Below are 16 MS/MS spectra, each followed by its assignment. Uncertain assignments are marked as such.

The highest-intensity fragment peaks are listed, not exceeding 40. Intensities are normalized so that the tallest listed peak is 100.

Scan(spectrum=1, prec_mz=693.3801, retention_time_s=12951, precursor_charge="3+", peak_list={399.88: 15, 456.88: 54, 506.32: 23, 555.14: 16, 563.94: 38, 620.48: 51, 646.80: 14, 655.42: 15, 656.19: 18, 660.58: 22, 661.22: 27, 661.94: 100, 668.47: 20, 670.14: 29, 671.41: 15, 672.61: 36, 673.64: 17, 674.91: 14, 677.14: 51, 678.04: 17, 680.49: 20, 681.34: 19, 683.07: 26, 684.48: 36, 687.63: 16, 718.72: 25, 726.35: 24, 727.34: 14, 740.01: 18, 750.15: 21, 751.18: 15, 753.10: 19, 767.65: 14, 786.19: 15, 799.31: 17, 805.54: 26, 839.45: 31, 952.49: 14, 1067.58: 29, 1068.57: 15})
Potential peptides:
  (+229.16)-FGVQHNVDIIFASFVR (almost certain, 99%)
Mods: a TMT 6/10/11-plex tag on the N-terminus | Formula: C95[13C]4H149N24[15N]O24 | Mass error: -6.1 ppm | Explained intensity: 41% | Organism: Rattus norvegicus | Neutral mass: 2077.118 Da
Annotated peaks:
ion	m/z
y6	726.35
y7 +I	839.45
y9 +DI	1067.58
b4	661.22
b5^2+ +H	399.88
b6^2+ +N	456.88
b7^2+ +V	506.32
b8^2+ +D	563.94
b9^2+ +I	620.48
b10^2+ +I	677.14
b12^2+ +FA	786.19
y8 or b15^2+	952.49
p-H2O^3+	687.63
y6 iso1	727.34
y9 iso1	1068.57

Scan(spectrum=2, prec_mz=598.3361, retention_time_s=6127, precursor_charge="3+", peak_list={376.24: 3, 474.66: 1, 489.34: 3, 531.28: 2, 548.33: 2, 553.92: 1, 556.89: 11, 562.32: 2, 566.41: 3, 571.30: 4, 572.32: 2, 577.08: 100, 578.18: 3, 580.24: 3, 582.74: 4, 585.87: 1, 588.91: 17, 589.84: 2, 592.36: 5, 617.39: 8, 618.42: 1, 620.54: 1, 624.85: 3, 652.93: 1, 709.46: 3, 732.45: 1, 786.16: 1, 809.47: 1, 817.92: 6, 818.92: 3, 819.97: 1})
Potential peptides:
  (+229.16)-QRM(+15.99)ESALDQLK(+229.16) (almost certain, 99%)
Mods: a TMT 6/10/11-plex tag on the N-terminus, oxidation on M3 and a TMT 6/10/11-plex tag on K11 | Formula: C70[13C]8H135N19[15N]2O24S | Mass error: -3.0 ppm | Explained intensity: 18% | Organism: Rattus norvegicus | Neutral mass: 1791.986 Da
Annotated peaks:
ion	m/z
y1 +K(+229.16)	376.24
y2 +L	489.34
y3 +Q	617.39
b8^2+	588.91
p-H2O^3+	592.36
y3 iso1	618.42

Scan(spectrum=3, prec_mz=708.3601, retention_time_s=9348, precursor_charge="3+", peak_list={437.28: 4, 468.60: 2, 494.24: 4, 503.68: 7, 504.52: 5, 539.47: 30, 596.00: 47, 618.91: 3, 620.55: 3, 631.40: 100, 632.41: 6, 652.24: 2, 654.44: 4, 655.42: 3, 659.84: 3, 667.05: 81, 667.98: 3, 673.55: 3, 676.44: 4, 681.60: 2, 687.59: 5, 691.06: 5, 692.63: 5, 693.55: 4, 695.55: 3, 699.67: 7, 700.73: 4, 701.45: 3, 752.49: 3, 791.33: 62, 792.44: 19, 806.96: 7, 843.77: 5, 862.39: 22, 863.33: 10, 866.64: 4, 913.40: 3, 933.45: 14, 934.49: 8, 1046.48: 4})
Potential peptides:
  (+229.16)-NSNTM(+15.99)AAAALAAPSLGFDR (highly likely, 90%)
Mods: a TMT 6/10/11-plex tag on the N-terminus and oxidation on M5 | Formula: C87[13C]4H148N25[15N]O30S | Mass error: -4.5 ppm | Explained intensity: 78% | Neutral mass: 2122.058 Da
Annotated peaks:
ion	m/z
y3 +FDR	437.28
y4 +G	494.24
y7 +PSL	791.33
y8 +A	862.39
y9 +A	933.45
y10 +L	1046.48
b9^2+	539.47
b10^2+ +L	596.00
b11^2+ +A	631.40
b12^2+ +A	667.05
y7 iso1	792.44
y8 iso1	863.33
y9 iso1	934.49

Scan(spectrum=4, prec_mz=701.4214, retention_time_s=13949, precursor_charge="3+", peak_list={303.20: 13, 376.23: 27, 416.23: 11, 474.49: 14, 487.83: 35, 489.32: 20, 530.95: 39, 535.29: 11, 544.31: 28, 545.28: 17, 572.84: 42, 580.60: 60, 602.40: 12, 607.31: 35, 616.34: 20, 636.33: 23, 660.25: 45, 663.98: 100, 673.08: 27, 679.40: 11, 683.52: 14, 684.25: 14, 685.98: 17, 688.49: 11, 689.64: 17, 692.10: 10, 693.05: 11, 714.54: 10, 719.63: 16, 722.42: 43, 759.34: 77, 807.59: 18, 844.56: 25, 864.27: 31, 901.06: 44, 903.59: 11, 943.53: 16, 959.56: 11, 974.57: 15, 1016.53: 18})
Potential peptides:
  (+229.16)-GVSLTLM(+15.99)LVDEPLLK(+229.16) (highly likely, 90%)
Mods: a TMT 6/10/11-plex tag on the N-terminus, oxidation on M7 and a TMT 6/10/11-plex tag on K15 | Formula: C90[13C]8H170N18[15N]2O27S | Mass error: -2.4 ppm | Explained intensity: 31% | Organism: Rattus norvegicus | Neutral mass: 2101.242 Da
Annotated peaks:
ion	m/z
y1 +K(+229.16)	376.23
y2 +L	489.32
y3 +L	602.40
y6 +DEP	943.53
y11^2+	759.34
b7^2+	474.49
b8^2+ +L	530.95
b9^2+ +V	580.60
b13^2+	807.59
b14^2+ +L	864.27

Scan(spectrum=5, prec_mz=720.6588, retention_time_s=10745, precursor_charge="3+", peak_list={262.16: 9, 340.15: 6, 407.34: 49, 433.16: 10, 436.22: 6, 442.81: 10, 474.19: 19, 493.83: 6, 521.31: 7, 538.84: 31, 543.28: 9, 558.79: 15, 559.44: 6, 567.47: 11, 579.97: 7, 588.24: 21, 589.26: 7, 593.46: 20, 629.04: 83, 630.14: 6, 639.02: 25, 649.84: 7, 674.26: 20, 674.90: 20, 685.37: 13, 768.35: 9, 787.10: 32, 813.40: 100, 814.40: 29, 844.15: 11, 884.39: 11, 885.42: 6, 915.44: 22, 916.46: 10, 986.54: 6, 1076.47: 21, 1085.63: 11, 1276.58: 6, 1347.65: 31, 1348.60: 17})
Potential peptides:
  (+229.16)-FDEFFSGGC(+57.02)APGANPDSR (highly likely, 90%)
Mods: a TMT 6/10/11-plex tag on the N-terminus and carbamidomethylation on C9 | Formula: C91[13C]4H135N24[15N]O31S | Mass error: -1.6 ppm | Explained intensity: 63% | Organism: Rattus norvegicus | Neutral mass: 2158.955 Da
Annotated peaks:
ion	m/z
y2 +SR	262.16
y4 +PD	474.19
y5 +N	588.24
y8 +PGA	813.40
y8^2+	407.34
y9 +A	884.39
y9^2+	442.81
y12^2+ +GGC(+57.02)	579.97
b4	768.35
b5 +F	915.44
b8^2+ +SGG	558.79
b9 +C(+57.02)	1276.58
b9^2+	639.02
b10 +A	1347.65
b10^2+	674.26
b13^2+ +PGA	787.10
b14^2+ +N	844.15
y5 iso1	589.26
y8 iso1	814.40
y9 iso1	885.42
b5 iso1	916.46
b10 iso1	1348.60

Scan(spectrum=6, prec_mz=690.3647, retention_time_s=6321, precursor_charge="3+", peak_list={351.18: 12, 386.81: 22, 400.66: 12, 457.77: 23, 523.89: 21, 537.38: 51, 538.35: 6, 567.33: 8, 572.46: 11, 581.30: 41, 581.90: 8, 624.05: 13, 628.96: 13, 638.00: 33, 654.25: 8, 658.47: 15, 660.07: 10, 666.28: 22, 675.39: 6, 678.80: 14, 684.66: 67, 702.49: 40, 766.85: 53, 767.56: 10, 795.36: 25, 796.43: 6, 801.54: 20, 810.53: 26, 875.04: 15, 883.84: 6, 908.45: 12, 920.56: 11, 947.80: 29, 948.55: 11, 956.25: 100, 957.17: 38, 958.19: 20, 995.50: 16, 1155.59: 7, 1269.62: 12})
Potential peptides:
  (+229.16)-K(+229.16)NVNC(+57.02)SIEESFQR (almost certain, 99%)
Mods: a TMT 6/10/11-plex tag on the N-terminus, a TMT 6/10/11-plex tag on K1 and carbamidomethylation on C5 | Formula: C82[13C]8H147N23[15N]2O28S | Mass error: -2.6 ppm | Explained intensity: 53% | Organism: Rattus norvegicus | Neutral mass: 2068.072 Da
Annotated peaks:
ion	m/z
y4	537.38
y5 +E	666.28
y6 +E	795.36
y7 +I	908.45
y8 +S	995.50
y9 +C(+57.02)	1155.59
y10 +N	1269.62
b2^2+ +(+229.16)-K(+229.16)N	351.18
b3^2+ +V	400.66
b4^2+ +N	457.77
b6^2+ +C(+57.02)S	581.30
b7^2+ +I	638.00
b8^2+ +E	702.49
b9^2+ +E	766.85
b10^2+ +S	810.53
b11^2+ +F	883.84
b6-H2O^2+	572.46
b7-H2O^2+	628.96
b10-H2O^2+	801.54
b11-H2O^2+	875.04
y4 iso1	538.35
y6 iso1	796.43

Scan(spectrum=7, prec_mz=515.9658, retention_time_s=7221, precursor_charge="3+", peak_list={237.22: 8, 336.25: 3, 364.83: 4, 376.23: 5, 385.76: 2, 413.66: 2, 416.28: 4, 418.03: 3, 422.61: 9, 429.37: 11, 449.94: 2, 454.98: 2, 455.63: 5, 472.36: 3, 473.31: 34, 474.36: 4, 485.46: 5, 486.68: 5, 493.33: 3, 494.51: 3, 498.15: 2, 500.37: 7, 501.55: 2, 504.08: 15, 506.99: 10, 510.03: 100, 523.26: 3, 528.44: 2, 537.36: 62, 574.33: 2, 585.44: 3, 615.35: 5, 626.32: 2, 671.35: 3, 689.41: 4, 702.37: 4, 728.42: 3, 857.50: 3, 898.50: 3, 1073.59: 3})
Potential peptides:
  (+229.16)-SGLQLEDTPK(+229.16) (almost certain, 99%)
Mods: a TMT 6/10/11-plex tag on the N-terminus and a TMT 6/10/11-plex tag on K10 | Formula: C62[13C]8H118N14[15N]2O22 | Mass error: -3.9 ppm | Explained intensity: 69% | Organism: Rattus norvegicus | Neutral mass: 1544.876 Da
Annotated peaks:
ion	m/z
y1 +K(+229.16)	376.23
y2 +P	473.31
y2^2+	237.22
y3 +T	574.33
y4 +D	689.41
b5	728.42
b5^2+	364.83
b6 +E	857.50
b6^2+	429.37
b8 +DT	1073.59
b8^2+	537.36
y4-H2O	671.35
p-H2O^3+	510.03
y2 iso1	474.36

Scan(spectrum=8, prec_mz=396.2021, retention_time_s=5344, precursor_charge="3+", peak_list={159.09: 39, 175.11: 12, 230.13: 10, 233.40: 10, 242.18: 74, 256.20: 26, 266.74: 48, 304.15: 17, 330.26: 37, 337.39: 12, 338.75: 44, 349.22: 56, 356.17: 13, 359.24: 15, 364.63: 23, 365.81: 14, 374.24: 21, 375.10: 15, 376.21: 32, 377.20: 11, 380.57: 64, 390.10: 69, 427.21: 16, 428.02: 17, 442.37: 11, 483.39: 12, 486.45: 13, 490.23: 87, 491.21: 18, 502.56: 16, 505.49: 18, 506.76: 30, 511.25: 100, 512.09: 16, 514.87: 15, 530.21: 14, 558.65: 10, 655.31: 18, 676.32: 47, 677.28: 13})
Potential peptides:
  (+229.16)-GSHWWER (almost certain, 99%)
Mods: a TMT 6/10/11-plex tag on the N-terminus | Formula: C52[13C]4H76N15[15N]O13 | Mass error: -3.2 ppm | Explained intensity: 55% | Organism: Rattus norvegicus | Neutral mass: 1185.584 Da
Annotated peaks:
ion	m/z
y1 +R	175.11
y2 +E	304.15
y3 +W	490.23
y4 +W	676.32
y4^2+	338.75
b2 +(+229.16)-GS	374.24
b3 +H	511.25
b3^2+	256.20
b4^2+ +W	349.22
b5^2+ +W	442.37
b6^2+ +E	506.76
b2-H2O	356.17
p-H2O^3+	390.10
Imm-W	159.09
y3 iso1	491.21
b3 iso1	512.09
y4 iso1	677.28

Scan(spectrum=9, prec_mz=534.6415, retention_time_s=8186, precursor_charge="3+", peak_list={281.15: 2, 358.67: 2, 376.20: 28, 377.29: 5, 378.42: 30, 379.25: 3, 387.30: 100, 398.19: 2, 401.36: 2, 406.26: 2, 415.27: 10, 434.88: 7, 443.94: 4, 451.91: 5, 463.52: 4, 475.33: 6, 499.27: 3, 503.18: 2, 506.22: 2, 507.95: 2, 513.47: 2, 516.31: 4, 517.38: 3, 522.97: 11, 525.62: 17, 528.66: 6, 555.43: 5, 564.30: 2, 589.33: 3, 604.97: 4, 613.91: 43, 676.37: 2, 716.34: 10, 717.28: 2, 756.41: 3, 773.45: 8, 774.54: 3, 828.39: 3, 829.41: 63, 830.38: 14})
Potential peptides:
  (+229.16)-DLEEIPSNVK(+229.16) (almost certain, 99%)
Mods: a TMT 6/10/11-plex tag on the N-terminus and a TMT 6/10/11-plex tag on K10 | Formula: C65[13C]8H122N14[15N]2O23 | Mass error: -3.2 ppm | Explained intensity: 78% | Neutral mass: 1600.903 Da
Annotated peaks:
ion	m/z
y1 +K(+229.16)	376.20
y2 +V	475.33
y3 +N	589.33
y4 +S	676.37
y5 +P	773.45
y5^2+	387.30
y6^2+ +I	443.94
b4	716.34
b5 +I	829.41
b5^2+	415.27
b9^2+	613.91
y5-NH3	756.41
y5-H2O^2+	378.42
y1 iso1	377.29
b4 iso1	717.28
y5 iso1	774.54
b5 iso1	830.38

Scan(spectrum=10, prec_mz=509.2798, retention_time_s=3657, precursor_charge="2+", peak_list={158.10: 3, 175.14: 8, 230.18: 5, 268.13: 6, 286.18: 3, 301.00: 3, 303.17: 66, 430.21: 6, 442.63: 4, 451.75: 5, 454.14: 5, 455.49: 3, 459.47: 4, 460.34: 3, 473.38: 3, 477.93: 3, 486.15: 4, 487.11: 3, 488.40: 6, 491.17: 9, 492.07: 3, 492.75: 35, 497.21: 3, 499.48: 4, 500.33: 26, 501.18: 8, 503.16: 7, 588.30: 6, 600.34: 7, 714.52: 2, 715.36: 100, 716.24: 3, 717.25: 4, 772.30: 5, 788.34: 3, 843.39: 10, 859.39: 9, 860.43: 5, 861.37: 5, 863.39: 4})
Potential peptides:
  (+229.16)-AEAVDGAR (almost certain, 99%)
Mods: a TMT 6/10/11-plex tag on the N-terminus | Formula: C39[13C]4H73N12[15N]O15 | Mass error: -0.3 ppm | Explained intensity: 62% | Organism: Rattus norvegicus | Neutral mass: 1016.545 Da
Annotated peaks:
ion	m/z
y1 +R	175.14
y3 +GA	303.17
y6 +AVD	588.30
y7 +E	717.25
b2 +(+229.16)-AE	430.21
b4 +AV	600.34
b5 +D	715.36
b6 +G	772.30
b7 +A	843.39
y1-NH3	158.10
a3	473.38
p-H2O^2+	500.33
b5 iso1	716.24

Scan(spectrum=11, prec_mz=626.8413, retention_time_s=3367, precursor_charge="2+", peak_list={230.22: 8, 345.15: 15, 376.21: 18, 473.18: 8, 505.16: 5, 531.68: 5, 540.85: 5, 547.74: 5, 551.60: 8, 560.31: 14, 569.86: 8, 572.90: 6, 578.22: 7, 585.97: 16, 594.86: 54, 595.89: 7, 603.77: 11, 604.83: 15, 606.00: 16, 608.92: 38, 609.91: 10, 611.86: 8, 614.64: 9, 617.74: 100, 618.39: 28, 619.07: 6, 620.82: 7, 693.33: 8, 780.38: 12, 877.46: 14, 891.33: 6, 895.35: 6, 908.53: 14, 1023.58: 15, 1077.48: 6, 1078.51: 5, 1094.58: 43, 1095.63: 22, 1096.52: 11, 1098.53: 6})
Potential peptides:
  (+229.16)-DQSSTEK(+229.16) (almost certain, 99%)
Mods: a TMT 6/10/11-plex tag on the N-terminus and a TMT 6/10/11-plex tag on K7 | Formula: C46[13C]8H91N11[15N]2O20 | Mass error: -2.5 ppm | Explained intensity: 35% | Organism: Rattus norvegicus | Neutral mass: 1251.668 Da
Annotated peaks:
ion	m/z
y1 +K(+229.16)	376.21
y2 +E	505.16
y4 +ST	693.33
y5 +S	780.38
y6 +Q	908.53
b1 +(+229.16)-D	345.15
b2 +Q	473.18
b3 +S	560.31
b6 +STE	877.46
y6-NH3	891.33
p-H2O^2+	617.74

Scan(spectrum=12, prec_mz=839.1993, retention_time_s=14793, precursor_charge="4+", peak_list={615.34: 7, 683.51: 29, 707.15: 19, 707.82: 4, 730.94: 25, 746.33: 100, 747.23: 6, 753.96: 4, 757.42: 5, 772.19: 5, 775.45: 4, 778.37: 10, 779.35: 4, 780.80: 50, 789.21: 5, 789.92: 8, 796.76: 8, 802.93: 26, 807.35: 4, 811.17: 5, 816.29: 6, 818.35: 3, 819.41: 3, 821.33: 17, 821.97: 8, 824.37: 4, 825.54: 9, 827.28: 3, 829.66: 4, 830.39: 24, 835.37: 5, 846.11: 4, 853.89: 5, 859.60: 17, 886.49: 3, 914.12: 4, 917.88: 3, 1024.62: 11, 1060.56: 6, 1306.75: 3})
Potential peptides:
  (+229.16)-IAPSFAVESMEDALK(+229.16)AADTIGYPVMIR (about even, 60%)
Neutral mass: 3352.768 Da
Annotated peaks:
ion	m/z
y5	615.34
y6 +Y	778.37
y7 +G	835.37
y12	1306.75
b6	816.29
b14^2+	846.11
b15^2+ +K(+229.16)	1024.62
y7-NH3	818.35
b13-H2O^2+	780.80
y6 iso1	779.35

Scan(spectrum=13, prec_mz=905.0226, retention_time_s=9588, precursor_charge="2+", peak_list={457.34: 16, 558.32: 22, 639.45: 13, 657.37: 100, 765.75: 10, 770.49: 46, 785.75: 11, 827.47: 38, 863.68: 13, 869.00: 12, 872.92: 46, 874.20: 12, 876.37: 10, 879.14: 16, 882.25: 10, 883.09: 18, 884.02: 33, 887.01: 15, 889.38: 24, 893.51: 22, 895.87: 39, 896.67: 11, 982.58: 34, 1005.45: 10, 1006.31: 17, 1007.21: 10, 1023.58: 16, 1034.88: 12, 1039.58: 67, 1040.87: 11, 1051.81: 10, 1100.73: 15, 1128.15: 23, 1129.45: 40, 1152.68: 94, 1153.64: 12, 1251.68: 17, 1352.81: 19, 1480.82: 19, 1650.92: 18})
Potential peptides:
  (+229.16)-VQTVLGPVEPSQLGR (almost certain, 99%)
Mods: a TMT 6/10/11-plex tag on the N-terminus | Formula: C77[13C]4H138N21[15N]O24 | Mass error: -2.9 ppm | Explained intensity: 56% | Organism: Rattus norvegicus | Neutral mass: 1808.031 Da
Annotated peaks:
ion	m/z
y9	982.58
y10 +G	1039.58
y11 +L	1152.68
y12 +V	1251.68
y13 +T	1352.81
y14 +Q	1480.82
b2 +(+229.16)-VQ	457.34
b3 +T	558.32
b5 +VL	770.49
b6 +G	827.47
b8 +PV	1023.58
b4-H2O	639.45
y6 or b4	657.37
p-H2O^2+	895.87
y11 iso1	1153.64

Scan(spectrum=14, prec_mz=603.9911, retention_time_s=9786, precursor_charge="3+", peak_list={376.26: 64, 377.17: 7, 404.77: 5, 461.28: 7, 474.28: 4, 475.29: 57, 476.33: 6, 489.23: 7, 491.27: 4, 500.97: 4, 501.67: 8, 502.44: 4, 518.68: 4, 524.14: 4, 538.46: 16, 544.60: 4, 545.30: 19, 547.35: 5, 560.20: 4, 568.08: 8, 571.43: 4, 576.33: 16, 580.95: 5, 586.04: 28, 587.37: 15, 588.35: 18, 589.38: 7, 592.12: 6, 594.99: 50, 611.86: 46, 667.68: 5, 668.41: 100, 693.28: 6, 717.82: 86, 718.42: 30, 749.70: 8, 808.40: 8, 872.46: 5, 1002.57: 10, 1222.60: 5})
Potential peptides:
  (+229.16)-DEGNYLDDALVK(+229.16) (highly likely, 90%)
Mods: a TMT 6/10/11-plex tag on the N-terminus and a TMT 6/10/11-plex tag on K12 | Formula: C74[13C]8H130N16[15N]2O27 | Mass error: -2.6 ppm | Explained intensity: 66% | Organism: Rattus norvegicus | Neutral mass: 1808.951 Da
Annotated peaks:
ion	m/z
y1 +K(+229.16)	376.26
y2 +V	475.29
y3 +L	588.35
y7	1002.57
y7^2+	501.67
b2 +(+229.16)-DE	474.28
b5 +GNY	808.40
b6^2+ +L	461.28
b7^2+ +D	518.68
b8^2+ +D	576.33
b9 +A	1222.60
b9^2+	611.86
b10^2+ +L	668.41
b11^2+ +V	717.82
y3-NH3	571.43
y6-NH3	872.46
y1 iso1	377.17
y2 iso1	476.33
y3 iso1	589.38

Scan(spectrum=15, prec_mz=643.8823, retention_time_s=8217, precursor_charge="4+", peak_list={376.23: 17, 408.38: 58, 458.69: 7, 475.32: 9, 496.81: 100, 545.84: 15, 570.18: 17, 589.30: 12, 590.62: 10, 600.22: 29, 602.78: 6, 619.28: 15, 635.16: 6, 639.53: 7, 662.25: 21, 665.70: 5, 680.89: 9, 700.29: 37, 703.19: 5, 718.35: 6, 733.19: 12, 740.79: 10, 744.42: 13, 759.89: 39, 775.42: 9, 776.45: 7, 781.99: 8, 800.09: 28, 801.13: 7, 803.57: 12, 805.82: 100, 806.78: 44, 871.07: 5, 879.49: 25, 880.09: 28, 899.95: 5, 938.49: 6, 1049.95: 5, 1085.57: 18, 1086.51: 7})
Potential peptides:
  (+229.16)-IK(+229.16)DTVK(+229.16)DFYGENVK(+229.16) (almost certain, 99%)
Mods: a TMT 6/10/11-plex tag on the N-terminus, a TMT 6/10/11-plex tag on K2, a TMT 6/10/11-plex tag on K6 and a TMT 6/10/11-plex tag on K14 | Formula: C107[13C]16H198N22[15N]4O32 | Mass error: -3.2 ppm | Explained intensity: 44% | Organism: Rattus norvegicus | Neutral mass: 2571.500 Da
Annotated peaks:
ion	m/z
y1 +K(+229.16)	376.23
y2 +V	475.32
y3 +N	589.30
y4 +E	718.35
y5 +G	775.42
y6 +Y	938.49
y7 +F	1085.57
y11^2+	879.49
b3^2+ +(+229.16)-IK(+229.16)D	408.38
b4^2+ +T	458.69
b7^2+ +VK(+229.16)D	744.42
b7^3+	496.81
b8^3+ +F	545.84
b11^3+ +YGE	662.25
b13^3+ +NV	733.19
p-H2O^4+	639.53
y7 iso1	1086.51

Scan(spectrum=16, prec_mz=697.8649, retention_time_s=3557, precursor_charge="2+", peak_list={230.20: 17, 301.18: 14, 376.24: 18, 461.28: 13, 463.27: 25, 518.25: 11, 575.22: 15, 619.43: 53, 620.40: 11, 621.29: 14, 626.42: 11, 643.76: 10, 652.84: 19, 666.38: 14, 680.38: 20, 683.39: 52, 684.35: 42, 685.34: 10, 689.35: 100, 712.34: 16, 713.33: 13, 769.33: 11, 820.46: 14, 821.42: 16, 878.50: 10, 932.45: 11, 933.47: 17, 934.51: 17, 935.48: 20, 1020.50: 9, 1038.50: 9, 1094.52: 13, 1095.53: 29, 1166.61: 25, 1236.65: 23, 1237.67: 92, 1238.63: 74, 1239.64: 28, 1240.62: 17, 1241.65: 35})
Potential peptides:
  (+229.16)-AC(+57.02)GGHGYSK(+229.16) (almost certain, 99%)
Mods: a TMT 6/10/11-plex tag on the N-terminus, carbamidomethylation on C2 and a TMT 6/10/11-plex tag on K9 | Formula: C54[13C]8H97N15[15N]2O17S | Mass error: -1.8 ppm | Explained intensity: 26% | Organism: Rattus norvegicus | Neutral mass: 1393.715 Da
Annotated peaks:
ion	m/z
y1 +K(+229.16)	376.24
y2 +S	463.27
y3 +Y	626.42
y4 +G	683.39
y5 +H	820.46
y7 +GG	934.51
y8 +C(+57.02)	1094.52
b1 +(+229.16)-A	301.18
b2 +C(+57.02)	461.28
b3 +G	518.25
b4 +G	575.22
b5 +H	712.34
b6 +G	769.33
b7 +Y	932.45
y4-NH3	666.38

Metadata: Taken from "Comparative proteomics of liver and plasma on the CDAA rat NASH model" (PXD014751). Sample: Rattus norvegicus. Experimental condition: strain: Han Wistar (RjHan:WI); time: 12 weeks on diet; diet: CDAA and CSAA animals mixed in one TMT plex. The protein sample was treated with trypsin for digestion. Instrument: Orbitrap Fusion Lumos; fragmentation: CID. Fragment m/z values are accurate only to about 0.5.